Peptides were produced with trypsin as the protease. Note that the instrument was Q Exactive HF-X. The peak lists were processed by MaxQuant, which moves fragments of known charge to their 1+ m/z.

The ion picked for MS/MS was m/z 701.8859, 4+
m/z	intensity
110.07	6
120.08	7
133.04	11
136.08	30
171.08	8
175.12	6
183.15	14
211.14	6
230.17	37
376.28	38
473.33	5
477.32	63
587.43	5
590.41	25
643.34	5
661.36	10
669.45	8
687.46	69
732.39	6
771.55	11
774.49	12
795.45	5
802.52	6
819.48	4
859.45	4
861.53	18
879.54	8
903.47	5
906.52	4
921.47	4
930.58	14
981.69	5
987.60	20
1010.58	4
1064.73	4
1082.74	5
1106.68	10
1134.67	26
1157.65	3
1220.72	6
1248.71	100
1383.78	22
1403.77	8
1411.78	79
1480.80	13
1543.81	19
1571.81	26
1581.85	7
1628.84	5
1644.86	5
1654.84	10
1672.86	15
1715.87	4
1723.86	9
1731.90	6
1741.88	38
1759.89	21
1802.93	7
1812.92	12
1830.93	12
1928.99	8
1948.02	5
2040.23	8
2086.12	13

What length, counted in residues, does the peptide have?
Peptide length = 19 residues.

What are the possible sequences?
[+229.1629]-SK[+229.1629]QQGFNYC[+57.0215]TSAISSPLTK[+229.1629]
Confidence: almost certain, 99%

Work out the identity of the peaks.
y1 = 376.28; y2 = 477.32; y3 = 590.41; y4 = 687.46; y5 = 774.49; y6 = 861.53; b3 = 802.52; b4 = 930.58; b5 = 987.60; b6 = 1134.67; b7 = 1248.71; b8 = 1411.78; b9 = 1571.81; b10 = 1672.86; b11 = 1759.89; b12 = 1830.93; y4-H2O = 669.45; b10-H2O = 1654.84; b11-H2O = 1741.88; b12-H2O = 1812.92; a6 = 1106.68; a7 = 1220.72; a8 = 1383.78; a9 = 1543.81; a10 = 1644.86; a11 = 1731.90; a12 = 1802.93; internal PL-CO = 183.15; internal PL = 211.14; immonium F = 120.08; immonium C(cam) = 133.04; immonium Y = 136.08; whole tag = 230.17

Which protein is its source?
A-kinase anchor protein 13 (AKAP13, Q12802), residues 1669 to 1687.

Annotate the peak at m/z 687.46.
m/z 687.46 is labelled y4, which refers to the last 4 residues (PLTK), charge 1+.